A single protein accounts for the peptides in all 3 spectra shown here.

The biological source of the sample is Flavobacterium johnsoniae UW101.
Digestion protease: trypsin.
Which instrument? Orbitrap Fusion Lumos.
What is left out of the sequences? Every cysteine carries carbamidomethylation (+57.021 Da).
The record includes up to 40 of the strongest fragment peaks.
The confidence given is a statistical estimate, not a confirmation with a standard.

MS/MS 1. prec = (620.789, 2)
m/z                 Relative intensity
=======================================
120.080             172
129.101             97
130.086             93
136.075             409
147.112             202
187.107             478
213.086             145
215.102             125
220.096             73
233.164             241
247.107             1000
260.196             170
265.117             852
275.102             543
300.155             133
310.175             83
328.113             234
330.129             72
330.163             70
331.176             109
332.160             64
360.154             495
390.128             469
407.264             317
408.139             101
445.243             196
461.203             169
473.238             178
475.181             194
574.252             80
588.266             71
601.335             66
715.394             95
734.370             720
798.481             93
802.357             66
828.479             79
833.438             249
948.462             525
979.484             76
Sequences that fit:
1) EYDVDPDFIK (firm)
Fragment assignments: a2 (265.117), y6 (734.370), b2-H2O (275.102), y8 (948.462), int PDF (360.154), int DV-CO (187.107), b3-H2O (390.128), imm. Y (136.075), y3 (407.264), y7 (833.438), int DPD (328.113), y1 (147.112), int DPDF (475.181), int PDFI (473.238), imm. F (120.080), y2 (260.196), int DP (213.086), int DV (215.102), b3 (408.139), y1-H2O (129.101), y1-NH3 (130.086), y5++ (310.175), int DVD (330.129), y5-H2O (601.335)

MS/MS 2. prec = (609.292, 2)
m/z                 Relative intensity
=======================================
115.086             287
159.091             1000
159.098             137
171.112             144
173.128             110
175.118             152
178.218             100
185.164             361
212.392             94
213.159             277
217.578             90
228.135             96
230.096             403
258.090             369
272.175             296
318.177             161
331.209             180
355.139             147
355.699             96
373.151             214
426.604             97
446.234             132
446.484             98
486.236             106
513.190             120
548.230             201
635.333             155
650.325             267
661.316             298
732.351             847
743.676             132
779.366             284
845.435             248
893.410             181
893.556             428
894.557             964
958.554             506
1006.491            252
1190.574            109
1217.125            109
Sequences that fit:
1) ADWIAIDDNGK (firm)
Fragment assignments: imm. W (159.091), y7 (732.351), y6 (661.316), y8 (845.435), b3 (373.151), y5 (548.230), y3 (318.177), b3-H2O (355.139), b4 (486.236)

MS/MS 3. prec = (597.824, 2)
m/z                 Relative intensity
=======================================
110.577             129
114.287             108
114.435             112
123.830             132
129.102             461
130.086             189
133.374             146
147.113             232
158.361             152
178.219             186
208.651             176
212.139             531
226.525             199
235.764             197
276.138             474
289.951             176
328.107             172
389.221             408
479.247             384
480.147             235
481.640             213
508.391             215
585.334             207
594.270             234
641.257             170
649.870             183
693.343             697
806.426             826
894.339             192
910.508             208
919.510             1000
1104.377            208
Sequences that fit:
1) M[+15.9949]KLIVDSGSTK (firm)
Fragment assignments: y9 (919.510), y8 (806.426), y7 (693.343), b2-CH4SO (212.139), b2 (276.138), y1-H2O (129.102), b3 (389.221), y5 (479.247), y6 (594.270), y1 (147.113), y1-NH3 (130.086)

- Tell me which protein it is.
  N-acetylglucosamine kinase-like protein (Fjoh_4589, A5FB36).

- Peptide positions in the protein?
  MKLIVDSGSTK (1-11), ADWIAIDDNGK (12-22), EYDVDPDFIK (174-183).

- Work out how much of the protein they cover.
  covered=32; length=283 residues; coverage=11%